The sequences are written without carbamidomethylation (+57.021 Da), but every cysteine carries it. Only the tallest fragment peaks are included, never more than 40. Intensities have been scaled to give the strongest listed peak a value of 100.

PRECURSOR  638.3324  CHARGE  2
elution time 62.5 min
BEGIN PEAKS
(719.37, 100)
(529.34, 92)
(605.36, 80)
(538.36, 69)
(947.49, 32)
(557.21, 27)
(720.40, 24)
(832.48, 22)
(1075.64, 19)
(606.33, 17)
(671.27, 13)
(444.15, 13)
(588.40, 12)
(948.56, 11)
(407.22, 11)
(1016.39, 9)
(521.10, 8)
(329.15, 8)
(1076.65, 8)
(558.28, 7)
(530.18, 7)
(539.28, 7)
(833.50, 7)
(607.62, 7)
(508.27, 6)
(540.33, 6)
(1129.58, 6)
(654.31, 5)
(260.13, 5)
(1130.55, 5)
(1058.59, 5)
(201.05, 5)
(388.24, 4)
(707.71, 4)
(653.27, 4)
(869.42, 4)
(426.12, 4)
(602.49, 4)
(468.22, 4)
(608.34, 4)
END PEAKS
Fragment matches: 201.05 (b2); 260.13 (y2); 329.15 (b3); 407.22 (y3); 426.12 (b4-H2O); 444.15 (b4); 508.27 (y4); 529.34 (y9-H2O^2+); 538.36 (y9^2+); 557.21 (b5); 558.28 (b5 M+1); 588.40 (y5-NH3); 605.36 (y5); 606.33 (y5 M+1); 653.27 (b6-H2O); 654.31 (b6-NH3); 671.27 (b6); 719.37 (y6); 720.40 (y6 M+1); 832.48 (y7); 833.50 (y7 M+1); 869.42 (b8); 947.49 (y8); 948.56 (y8 M+1); 1016.39 (b9); 1058.59 (y9-NH3); 1075.64 (y9); 1076.65 (y9 M+1); 1129.58 (b10)
Interpretation: AEQDINPTFLK
Probability correct: 0.99
Chemical formula: C57H90N14O19 | Theoretical neutral mass: 1274.6507 Da | Precursor error: -0.3 ppm | Matched intensity: 91% | Cleavages seen: 9 of 10 | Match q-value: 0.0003 | Protein: Lipoprotein (mhp170, Q601N2) | Position in protein: 121-131 | Neutral mass: 1274.650 Da

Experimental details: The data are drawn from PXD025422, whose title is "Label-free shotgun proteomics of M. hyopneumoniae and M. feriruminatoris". Species in the dataset: Mesomycoplasma hyopneumoniae 232 and Mycoplasma feriruminatoris. Recorded for this sample: strain: 232; material: cells; medium: Hayflick medium without glucose with 0.5% sodium pyruvate; time: 48 h growth. Enzyme: trypsin. Fragmentation: CID; instrument: LTQ Orbitrap Velos. Low-resolution MS/MS; allow 0.5 m/z on fragment masses.